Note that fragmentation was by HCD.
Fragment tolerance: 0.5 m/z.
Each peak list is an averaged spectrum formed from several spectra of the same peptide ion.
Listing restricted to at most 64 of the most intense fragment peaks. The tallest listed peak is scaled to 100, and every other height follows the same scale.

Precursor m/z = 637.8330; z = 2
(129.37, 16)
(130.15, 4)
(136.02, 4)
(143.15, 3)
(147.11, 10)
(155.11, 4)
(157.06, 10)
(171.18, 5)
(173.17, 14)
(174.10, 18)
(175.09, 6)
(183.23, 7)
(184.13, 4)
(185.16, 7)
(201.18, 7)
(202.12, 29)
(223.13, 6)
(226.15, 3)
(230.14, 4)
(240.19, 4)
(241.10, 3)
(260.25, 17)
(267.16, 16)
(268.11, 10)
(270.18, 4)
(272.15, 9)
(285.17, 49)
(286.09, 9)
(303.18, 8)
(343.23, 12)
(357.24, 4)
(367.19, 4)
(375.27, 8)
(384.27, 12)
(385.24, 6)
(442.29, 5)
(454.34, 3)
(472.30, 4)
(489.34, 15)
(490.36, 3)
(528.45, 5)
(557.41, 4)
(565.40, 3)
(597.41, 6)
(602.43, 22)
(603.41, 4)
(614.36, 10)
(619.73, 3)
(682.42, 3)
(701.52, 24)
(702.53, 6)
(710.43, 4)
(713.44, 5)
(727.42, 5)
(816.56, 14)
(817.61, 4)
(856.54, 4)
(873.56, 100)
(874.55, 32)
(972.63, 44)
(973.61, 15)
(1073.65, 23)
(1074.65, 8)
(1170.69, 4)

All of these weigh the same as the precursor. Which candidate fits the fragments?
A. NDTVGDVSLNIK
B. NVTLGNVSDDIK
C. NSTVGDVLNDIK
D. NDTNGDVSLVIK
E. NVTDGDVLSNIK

C
Matched ions (b and y): 6 for A, 4 for B, 12 for C, 4 for D and 4 for E.

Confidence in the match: 99%
Marked peaks:
147.11,y1
260.25,y2
375.27,y3
489.34,y4
602.43,y5
701.52,y6
816.56,y7
873.56,y8
972.63,y9
1073.65,y10
202.12,b2
303.18,b3
357.24,y3-H2O
472.30,y4-NH3
856.54,y8-NH3
185.16,b2-NH3
285.17,b3-H2O
384.27,b4-H2O
442.29,b5-NH3
557.41,b6-NH3
174.10,a2
490.36,y4 isotope
603.41,y5 isotope
702.53,y6 isotope
817.61,y7 isotope
874.55,y8 isotope
973.61,y9 isotope
1074.65,y10 isotope